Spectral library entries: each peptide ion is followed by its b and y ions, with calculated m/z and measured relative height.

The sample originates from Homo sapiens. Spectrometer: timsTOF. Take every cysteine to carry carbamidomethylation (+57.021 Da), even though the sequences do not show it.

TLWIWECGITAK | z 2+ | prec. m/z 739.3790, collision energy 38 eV
215.1390 / 0.140 <b2>, 218.1499 / 0.125 <y2>, 319.1976 / 0.232 <y3>, 401.2183 / 0.799 <b3>, 432.2816 / 0.079 <y4>, 489.3031 / 0.143 <y5>
514.3024 / 0.197 <b4>, 649.3338 / 0.456 <y6>, 700.3817 / 0.171 <b5>, 778.3763 / 0.423 <y7>, 829.4243 / 0.067 <b6>, 964.4557 / 1.000 <y8>
1046.4764 / 0.038 <b8>, 1077.5398 / 0.582 <y9>, 1159.5604 / 0.113 <b9>, 1263.6190 / 0.178 <y10>

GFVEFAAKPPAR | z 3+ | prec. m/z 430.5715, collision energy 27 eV
343.2088 / 0.959 <y3>, 355.7190 / 0.548 <y7^2>, 429.2532 / 0.927 <y8^2>, 440.2616 / 0.863 <y4>, 493.7745 / 0.669 <y9^2>, 543.3087 / 1.000 <y10^2>
568.3566 / 0.984 <y5>, 639.3937 / 0.387 <y6>, 651.3137 / 0.331 <b6>, 710.4308 / 0.693 <y7>, 857.4992 / 0.500 <y8>, 986.5418 / 0.177 <y9>

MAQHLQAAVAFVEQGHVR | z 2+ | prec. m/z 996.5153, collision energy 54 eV
331.1435 / 0.750 <b3>, 468.2024 / 0.734 <b4>, 581.2864 / 1.000 <b5>, 596.3263 / 0.218 <y5>, 709.3450 / 0.306 <b6>, 725.3689 / 0.645 <y6>
780.3821 / 0.411 <b7>, 824.4373 / 0.194 <y7>, 851.4193 / 0.266 <b8>, 950.4877 / 0.169 <b9>, 971.5057 / 0.629 <y8>, 1021.5248 / 0.452 <b10>
1042.5428 / 0.218 <y9>, 1141.6113 / 0.468 <y10>, 1212.6484 / 0.089 <y11>, 1283.6855 / 0.274 <y12>, 1411.7440 / 0.709 <y13>

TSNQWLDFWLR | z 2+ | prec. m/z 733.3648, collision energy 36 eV
288.2030 / 0.835 <y2>, 303.1299 / 1.000 <b3>, 431.1885 / 0.435 <b4>, 474.2823 / 0.859 <y3>, 617.2678 / 0.588 <b5>, 621.3508 / 0.741 <y4>
730.3519 / 0.788 <b6>, 736.3777 / 0.565 <y5>, 849.4617 / 0.518 <y6>, 1035.5410 / 0.447 <y7>, 1163.5996 / 0.153 <y8>

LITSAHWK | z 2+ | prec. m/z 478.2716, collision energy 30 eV
333.1921 / 0.534 <y2>, 470.2510 / 0.178 <y3>, 541.2881 / 0.485 <y4>, 623.3511 / 0.344 <b6>, 628.3202 / 0.479 <y5>, 729.3679 / 1.000 <y6>
842.4519 / 0.607 <y7>

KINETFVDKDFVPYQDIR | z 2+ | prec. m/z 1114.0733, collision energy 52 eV
288.2030 / 1.000 <y2>, 485.2718 / 0.504 <b4>, 733.3879 / 0.682 <b6>, 791.4046 / 0.531 <y6>, 832.4564 / 0.513 <b7>, 947.4833 / 0.283 <b8>
1075.5782 / 0.283 <b9>, 1152.5684 / 0.593 <y9>, 1190.6052 / 0.460 <b10>

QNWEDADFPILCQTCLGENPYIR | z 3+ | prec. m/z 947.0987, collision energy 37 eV
548.3191 / 0.581 <y4>, 558.2307 / 0.258 <b4>, 662.3621 / 0.186 <y5>, 744.2947 / 0.072 <b6>, 791.4046 / 0.617 <y6>, 812.3845 / 0.485 <y13^2>
848.4261 / 0.210 <y7>, 859.3217 / 0.353 <b7>, 917.4529 / 1.000 <y15^2>, 961.5101 / 0.437 <y8>, 1006.3901 / 0.389 <b8>, 1216.5270 / 0.335 <b10>

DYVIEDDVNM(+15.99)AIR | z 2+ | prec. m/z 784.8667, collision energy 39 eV
279.0975 / 0.500 <b2>, 359.2401 / 0.603 <y3>, 378.1660 / 0.177 <b3>, 491.2500 / 0.302 <b4>, 620.2926 / 0.228 <b5>, 620.3185 / 0.397 <y5>
719.3868 / 1.000 <y6>, 735.3196 / 0.816 <b6>, 834.4138 / 0.949 <y7>, 949.4149 / 0.257 <b8>, 949.4407 / 0.596 <y8>, 1063.4579 / 0.346 <b9>
1078.4834 / 0.390 <y9>, 1191.5674 / 0.066 <y10>

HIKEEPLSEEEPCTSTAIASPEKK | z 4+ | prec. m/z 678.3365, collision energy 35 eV
367.6952 / 0.547 <b6^2>, 424.2372 / 0.736 <b7^2>, 501.3031 / 0.321 <y4>, 532.2745 / 0.679 <b9^2>, 588.3351 / 0.220 <y5>, 596.7958 / 0.598 <b10^2>
637.3304 / 0.472 <b5>, 646.8294 / 0.616 <y12^2>, 659.3723 / 0.623 <y6>, 661.3171 / 0.472 <b11^2>, 695.3558 / 0.906 <y13^2>, 734.3832 / 0.421 <b6>
772.4564 / 0.296 <y7>, 840.3827 / 0.440 <b14^2>, 843.4935 / 0.057 <y8>, 932.4357 / 1.000 <y17^2>, 934.4225 / 0.541 <b16^2>, 934.4993 / 0.302 <b8>
944.5411 / 0.120 <y9>, 969.9411 / 0.459 <b17^2>, 1031.5731 / 0.189 <y10>, 1132.6208 / 0.176 <y11>, 1166.5466 / 0.189 <y21^2>, 1321.6271 / 0.308 <b11>

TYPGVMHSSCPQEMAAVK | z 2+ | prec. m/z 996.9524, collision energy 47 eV
388.2554 / 1.000 <y4>, 518.2609 / 0.624 <b5>, 649.3014 / 0.604 <b6>, 786.3604 / 0.356 <b7>, 873.3923 / 0.346 <b8>, 873.4499 / 0.178 <y8>
960.4244 / 0.356 <b9>, 1120.4551 / 0.564 <b10>, 1120.5126 / 0.396 <y10>, 1207.5446 / 0.653 <y11>, 1344.6035 / 0.416 <y12>

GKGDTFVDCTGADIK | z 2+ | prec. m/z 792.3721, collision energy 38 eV
358.1721 / 0.645 <b4>, 459.2198 / 0.573 <b5>, 503.2824 / 0.564 <y5>, 604.3301 / 0.693 <y6>, 606.2882 / 1.000 <b6>, 705.3566 / 0.557 <b7>
764.3607 / 0.734 <y7>, 879.3876 / 0.210 <y8>, 1125.5245 / 0.218 <y10>, 1226.5721 / 0.073 <y11>, 1341.5991 / 0.073 <y12>, 1398.6206 / 0.363 <y13>

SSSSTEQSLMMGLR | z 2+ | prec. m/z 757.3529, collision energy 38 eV
345.2245 / 0.701 <y3>, 450.1831 / 0.170 <b5>, 476.2650 / 1.000 <y4>, 607.3054 / 0.361 <y5>, 707.2842 / 0.150 <b7>, 720.3895 / 0.129 <y6>
794.3163 / 0.510 <b8>, 807.4216 / 0.395 <y7>, 935.4801 / 0.333 <y8>, 1064.5227 / 0.653 <y9>, 1165.5704 / 0.218 <y10>, 1252.6024 / 0.177 <y11>
1339.6344 / 0.136 <y12>